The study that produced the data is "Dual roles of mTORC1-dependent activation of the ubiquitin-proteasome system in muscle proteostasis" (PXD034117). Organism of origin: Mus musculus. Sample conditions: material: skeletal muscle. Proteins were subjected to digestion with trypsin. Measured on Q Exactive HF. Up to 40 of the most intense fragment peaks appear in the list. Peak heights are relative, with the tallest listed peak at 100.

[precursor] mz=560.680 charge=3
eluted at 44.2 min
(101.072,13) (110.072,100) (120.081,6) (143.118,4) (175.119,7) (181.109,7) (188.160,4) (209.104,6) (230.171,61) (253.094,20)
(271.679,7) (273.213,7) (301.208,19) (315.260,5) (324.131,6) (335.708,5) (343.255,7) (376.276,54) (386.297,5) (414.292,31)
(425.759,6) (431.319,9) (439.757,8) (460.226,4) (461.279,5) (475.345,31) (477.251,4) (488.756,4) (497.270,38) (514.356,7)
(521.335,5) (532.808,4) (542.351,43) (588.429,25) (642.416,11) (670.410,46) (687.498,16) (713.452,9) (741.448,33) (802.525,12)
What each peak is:
- y1 +K(tmt), 376.276
- y2 +V, 475.345
- y3 +L, 588.429
- y4 +V, 687.498
- y5 +D, 802.525
- b1 +(tmt)-A, 301.208
- b2 +L, 414.292
- b3 +Q, 542.351
- b4 +Q, 670.410
- b5 +A, 741.448
- b6++ +H, 439.757
- b7++ +D, 497.270
- b7-NH3++, 488.756
- a1, 273.213
- a2, 386.297
- a3, 514.356
- a4, 642.416
- a5, 713.452
- int AH-CO, 181.109
- int AH, 209.104
- int HD, 253.094
- int AHD, 324.131
- Imm-Q, 101.072
- Imm-H, 110.072
- whole tag, 230.171
Best hit: (tmt)-ALQQAHDVLVK(tmt) [99%]
Elemental formula: C70[13C]8H132N18[15N]2O20 | Calculated mass: 1679.0136 Da | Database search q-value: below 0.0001 | Protein match: DENN domain-containing protein 4C (Dennd4c, A6H8H2) | Residues: 798-808 | Organism: Mus musculus | Precursor neutral mass: 1679.018 Da | Order taken from the database: none